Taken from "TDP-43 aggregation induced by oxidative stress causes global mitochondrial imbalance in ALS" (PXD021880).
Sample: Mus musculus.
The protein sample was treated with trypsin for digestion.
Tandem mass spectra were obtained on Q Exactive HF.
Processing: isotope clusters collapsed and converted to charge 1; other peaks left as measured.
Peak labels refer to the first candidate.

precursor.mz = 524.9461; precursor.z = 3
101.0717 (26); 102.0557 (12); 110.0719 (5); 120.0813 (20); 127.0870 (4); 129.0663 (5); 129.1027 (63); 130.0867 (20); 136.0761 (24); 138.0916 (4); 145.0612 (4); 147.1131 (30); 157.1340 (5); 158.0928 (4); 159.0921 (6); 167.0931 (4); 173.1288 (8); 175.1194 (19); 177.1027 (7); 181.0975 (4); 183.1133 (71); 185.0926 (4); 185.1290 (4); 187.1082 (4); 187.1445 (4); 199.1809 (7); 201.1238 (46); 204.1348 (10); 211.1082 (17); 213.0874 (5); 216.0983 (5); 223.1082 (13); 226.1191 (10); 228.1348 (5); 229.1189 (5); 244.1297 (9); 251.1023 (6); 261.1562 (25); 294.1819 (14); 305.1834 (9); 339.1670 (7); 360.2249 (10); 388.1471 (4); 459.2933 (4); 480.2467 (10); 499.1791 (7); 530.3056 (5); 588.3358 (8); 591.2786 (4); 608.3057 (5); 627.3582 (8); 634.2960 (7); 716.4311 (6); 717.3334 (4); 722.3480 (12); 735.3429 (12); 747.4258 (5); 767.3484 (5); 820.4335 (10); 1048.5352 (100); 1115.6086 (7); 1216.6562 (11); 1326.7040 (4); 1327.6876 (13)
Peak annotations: y1 at 147.1131, y2 at 261.1562, y3 at 360.2249, y4 at 459.2933, y5 at 588.3358, y6 at 716.4311, y9 at 1115.6086, y10 at 1216.6562, b2 at 229.1189, y1-H2O at 129.1027, y1-NH3 at 130.0867, y2-NH3 at 244.1297, y11-H2O at 1326.7040, y11-NH3 at 1327.6876, b2-H2O at 211.1082, b3-H2O at 339.1670, a1 at 102.0557, a2 at 201.1238, int. TND(+57.02) at 388.1471, immonium Q at 101.0717
Best candidate: EVQTND(+57.02)LKEVVNK
Est. probability: 70%
Observed mass: 1571.816 Da